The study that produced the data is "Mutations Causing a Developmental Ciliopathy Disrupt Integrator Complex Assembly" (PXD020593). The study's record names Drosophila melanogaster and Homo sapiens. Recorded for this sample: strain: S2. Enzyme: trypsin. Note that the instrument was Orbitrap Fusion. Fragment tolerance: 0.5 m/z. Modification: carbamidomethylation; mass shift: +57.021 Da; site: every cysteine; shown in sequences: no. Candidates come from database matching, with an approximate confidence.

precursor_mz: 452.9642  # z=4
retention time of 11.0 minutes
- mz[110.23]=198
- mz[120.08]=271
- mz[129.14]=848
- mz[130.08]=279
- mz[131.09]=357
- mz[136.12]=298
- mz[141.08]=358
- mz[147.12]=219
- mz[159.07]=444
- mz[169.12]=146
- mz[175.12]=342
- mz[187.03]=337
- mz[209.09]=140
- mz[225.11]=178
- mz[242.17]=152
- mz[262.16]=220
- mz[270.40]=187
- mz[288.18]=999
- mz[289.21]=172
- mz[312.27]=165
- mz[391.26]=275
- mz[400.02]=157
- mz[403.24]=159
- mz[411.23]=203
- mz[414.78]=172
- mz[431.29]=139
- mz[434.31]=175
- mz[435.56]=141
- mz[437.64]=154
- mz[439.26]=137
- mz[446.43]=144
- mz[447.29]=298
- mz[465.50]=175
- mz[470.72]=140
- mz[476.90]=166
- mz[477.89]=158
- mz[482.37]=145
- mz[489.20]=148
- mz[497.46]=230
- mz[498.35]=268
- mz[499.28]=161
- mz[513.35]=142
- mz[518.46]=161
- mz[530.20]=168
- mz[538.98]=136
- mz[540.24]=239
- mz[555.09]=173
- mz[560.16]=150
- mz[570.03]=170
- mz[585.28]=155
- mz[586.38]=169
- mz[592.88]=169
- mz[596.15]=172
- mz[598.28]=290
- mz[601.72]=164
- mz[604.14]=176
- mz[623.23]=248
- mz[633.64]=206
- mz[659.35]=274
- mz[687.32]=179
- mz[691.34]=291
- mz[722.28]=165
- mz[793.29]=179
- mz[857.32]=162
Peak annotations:
175.12  y1
288.18  y2
403.24  y3
540.24  y4
687.32  y5
857.32  y7
555.09  y9(2+)
598.28  y10(2+)
691.34  y12(2+)
242.17  b2
476.90  b9(2+)
225.11  b2-NH3
110.23  immonium H
Candidate: LQGEDASNHAVM[Oxidation]HDLR
Est. probability: 0.99
Modifications: oxidation on M12; Elemental formula: C73H117N25O27S; Mass error: +0.3 ppm; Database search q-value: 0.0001; Protein match: Nuclear nucleic acid-binding protein C1D (Rrp47, Q9VXL4); Location: 84-99; Protein's organism: Drosophila melanogaster; Precursor neutral mass: 1807.828 Da; Residues the ladder does not order: L1-Q2, G3-E4, D5-A6, N8-H9, A10-V11